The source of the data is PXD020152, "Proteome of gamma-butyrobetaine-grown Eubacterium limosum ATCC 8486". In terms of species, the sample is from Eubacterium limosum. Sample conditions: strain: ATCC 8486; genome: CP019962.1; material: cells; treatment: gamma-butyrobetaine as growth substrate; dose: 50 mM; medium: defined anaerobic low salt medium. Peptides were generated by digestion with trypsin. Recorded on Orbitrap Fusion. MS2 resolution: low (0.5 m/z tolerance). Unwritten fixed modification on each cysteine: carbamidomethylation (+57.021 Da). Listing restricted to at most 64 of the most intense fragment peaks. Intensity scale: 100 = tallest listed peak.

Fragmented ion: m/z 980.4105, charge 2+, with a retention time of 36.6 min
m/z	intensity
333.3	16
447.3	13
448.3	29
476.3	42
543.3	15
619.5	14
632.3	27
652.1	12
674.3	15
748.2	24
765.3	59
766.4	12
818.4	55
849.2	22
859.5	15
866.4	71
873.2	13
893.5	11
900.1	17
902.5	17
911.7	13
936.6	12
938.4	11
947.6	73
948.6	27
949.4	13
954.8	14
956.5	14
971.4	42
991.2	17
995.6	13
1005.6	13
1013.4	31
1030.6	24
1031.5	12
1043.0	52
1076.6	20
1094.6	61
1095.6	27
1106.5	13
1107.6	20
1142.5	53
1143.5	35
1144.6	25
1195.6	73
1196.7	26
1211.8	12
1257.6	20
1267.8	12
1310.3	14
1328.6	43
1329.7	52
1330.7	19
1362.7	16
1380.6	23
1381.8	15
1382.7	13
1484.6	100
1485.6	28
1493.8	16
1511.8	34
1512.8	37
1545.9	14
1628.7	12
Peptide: CMNDMLTFEDAGVTN(deam)GLA 85%
Elemental formula: C80H126N20O31S3
Precursor mass error: +0.2 ppm
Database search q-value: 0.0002
Precursor neutral mass: 1958.806 Da
Order not fixed by the main ion series: C1-M5, G12-V13, T14-A18
Assignments:
333.3	16	n/a
447.3	13	n/a
448.3	29	n/a
476.3	42	y5
543.3	15	n/a
619.5	14	n/a
632.3	27	y7
652.1	12	b5
674.3	15	n/a
748.2	24	b6-NH3
765.3	59	b6
766.4	12	b6 iso1
818.4	55	y9
849.2	22	n/a
859.5	15	n/a
866.4	71	b7
873.2	13	n/a
893.5	11	n/a
900.1	17	n/a
902.5	17	n/a
911.7	13	n/a
936.6	12	n/a
938.4	11	n/a
947.6	73	y10
948.6	27	y10 iso1
949.4	13	n/a
954.8	14	n/a
956.5	14	n/a
971.4	42	parent-H2O++
991.2	17	n/a
995.6	13	n/a
1005.6	13	n/a
1013.4	31	b8
1030.6	24	n/a
1031.5	12	n/a
1043.0	52	n/a
1076.6	20	y11-H2O
1094.6	61	y11
1095.6	27	y11 iso1
1106.5	13	n/a
1107.6	20	n/a
1142.5	53	b9
1143.5	35	b9 iso1
1144.6	25	n/a
1195.6	73	y12
1196.7	26	y12 iso1
1211.8	12	n/a
1257.6	20	b10
1267.8	12	n/a
1310.3	14	n/a
1328.6	43	b11
1329.7	52	n/a
1330.7	19	n/a
1362.7	16	n/a
1380.6	23	n/a
1381.8	15	n/a
1382.7	13	n/a
1484.6	100	b13
1485.6	28	b13 iso1
1493.8	16	n/a
1511.8	34	n/a
1512.8	37	n/a
1545.9	14	n/a
1628.7	12	n/a